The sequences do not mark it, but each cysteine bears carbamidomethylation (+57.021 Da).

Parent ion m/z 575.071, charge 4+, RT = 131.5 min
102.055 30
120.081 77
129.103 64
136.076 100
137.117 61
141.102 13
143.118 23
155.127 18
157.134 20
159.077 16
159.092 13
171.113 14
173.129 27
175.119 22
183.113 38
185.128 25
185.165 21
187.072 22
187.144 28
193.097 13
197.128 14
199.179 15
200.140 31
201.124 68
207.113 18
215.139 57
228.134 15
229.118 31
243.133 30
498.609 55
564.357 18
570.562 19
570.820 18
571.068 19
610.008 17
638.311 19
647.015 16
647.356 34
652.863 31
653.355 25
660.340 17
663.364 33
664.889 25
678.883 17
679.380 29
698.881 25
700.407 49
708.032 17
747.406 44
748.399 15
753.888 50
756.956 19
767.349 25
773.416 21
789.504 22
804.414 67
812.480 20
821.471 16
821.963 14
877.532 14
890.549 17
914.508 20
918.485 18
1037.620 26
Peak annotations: y1 at 175.119 | y4 at 564.357 | y6 at 789.504 | y7 at 890.549 | y8 at 1037.620 | y10++ at 664.889 | y11++ at 700.407 | y12++ at 756.956 | y13++ at 821.471 | y15++ at 914.508 | y15+++ at 610.008 | b2 at 228.134 | y13-H2O++ at 812.480 | b6-H2O at 638.311 | b7-H2O at 767.349 | a2 at 200.140 | precursor-H2O++++ at 570.562 | precursor-NH3++++ at 570.820 | immonium E at 102.055 | immonium F at 120.081 | immonium Y at 136.076 | precursor-NH3++++ M+1 at 571.068
Best candidate: QVLEGEEIAYKFTPKYILR
Match probability: 99%
PTMs: none
Chemical formula: C108H169N25O30
Matched intensity: 34%
Taxon: Homo sapiens
Precursor neutral mass: 2296.255 Da
Order taken from the database: Q1-V2, L3-E4, G5-E6, Y10-K11, P14-K15, Y16-L18

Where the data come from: Sample source (organism): Homo sapiens. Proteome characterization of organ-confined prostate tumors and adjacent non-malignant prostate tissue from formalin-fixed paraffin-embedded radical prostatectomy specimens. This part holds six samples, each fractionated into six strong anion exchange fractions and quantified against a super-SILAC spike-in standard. Experimental condition: material: prostate tissue, FFPE radical prostatectomy; extract: whole cell protein extract, FASP digest; method: super-SILAC spike-in, SAX fractionation, Q Exactive. The digestion used trypsin. Frag. method: HCD.